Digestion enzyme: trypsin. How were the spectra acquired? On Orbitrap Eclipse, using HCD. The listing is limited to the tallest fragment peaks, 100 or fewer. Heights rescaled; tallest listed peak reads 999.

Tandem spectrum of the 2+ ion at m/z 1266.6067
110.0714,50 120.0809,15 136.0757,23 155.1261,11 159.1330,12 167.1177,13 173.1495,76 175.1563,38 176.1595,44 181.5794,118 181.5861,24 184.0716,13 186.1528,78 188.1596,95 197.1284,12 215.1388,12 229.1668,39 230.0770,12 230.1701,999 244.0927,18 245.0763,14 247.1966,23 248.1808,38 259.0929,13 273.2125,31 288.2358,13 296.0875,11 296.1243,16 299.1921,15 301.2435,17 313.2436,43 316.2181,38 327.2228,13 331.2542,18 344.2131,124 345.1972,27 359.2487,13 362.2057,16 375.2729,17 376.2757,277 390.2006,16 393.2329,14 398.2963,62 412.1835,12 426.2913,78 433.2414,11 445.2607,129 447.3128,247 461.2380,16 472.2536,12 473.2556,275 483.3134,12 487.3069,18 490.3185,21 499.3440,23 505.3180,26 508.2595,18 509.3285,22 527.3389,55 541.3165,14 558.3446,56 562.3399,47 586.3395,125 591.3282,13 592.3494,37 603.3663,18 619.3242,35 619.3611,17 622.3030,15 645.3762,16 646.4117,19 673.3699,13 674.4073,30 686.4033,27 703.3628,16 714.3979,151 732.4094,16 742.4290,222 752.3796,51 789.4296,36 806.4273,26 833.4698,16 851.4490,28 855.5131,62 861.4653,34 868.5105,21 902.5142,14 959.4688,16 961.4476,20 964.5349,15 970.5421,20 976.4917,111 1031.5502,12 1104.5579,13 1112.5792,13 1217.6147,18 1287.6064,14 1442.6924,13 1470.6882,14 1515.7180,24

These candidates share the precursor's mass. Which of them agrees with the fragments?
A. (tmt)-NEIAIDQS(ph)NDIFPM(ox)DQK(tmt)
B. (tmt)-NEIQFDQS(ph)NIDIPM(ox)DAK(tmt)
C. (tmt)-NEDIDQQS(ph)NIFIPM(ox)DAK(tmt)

(tmt)-NEIQFDQS(ph)NIDIPM(ox)DAK(tmt), candidate B. Totals of matched b and y ions: 5 for A, 11 for B and 6 for C.

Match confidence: 99%
Ions assigned: 376.2757 (y(1)); 447.3128 (y(2)); 562.3399 (y(3)); 806.4273 (y(5)); 344.2131 (b(1)); 473.2556 (b(2)); 586.3395 (b(3)); 714.3979 (b(4)); 861.4653 (b(5)); 976.4917 (b(6)); 1104.5579 (b(7)); 359.2487 (y(1)-NH3); 645.3762 (y(4)-CH4SO); 742.4290 (y(5)-CH4SO); 855.5131 (y(6)-CH4SO); 970.5421 (y(7)-CH4SO); 959.4688 (b(6)-NH3); 1287.6064 (b(9)-H3PO4); 1515.7180 (b(11)-H3PO4); 316.2181 (a(1)); 445.2607 (a(2)); 558.3446 (a(3)); 686.4033 (a(4)); 833.4698 (a(5)); 1217.6147 (precursor-H3PO4²⁺); 120.0809 (F immonium); 230.1701 (cleaved tag)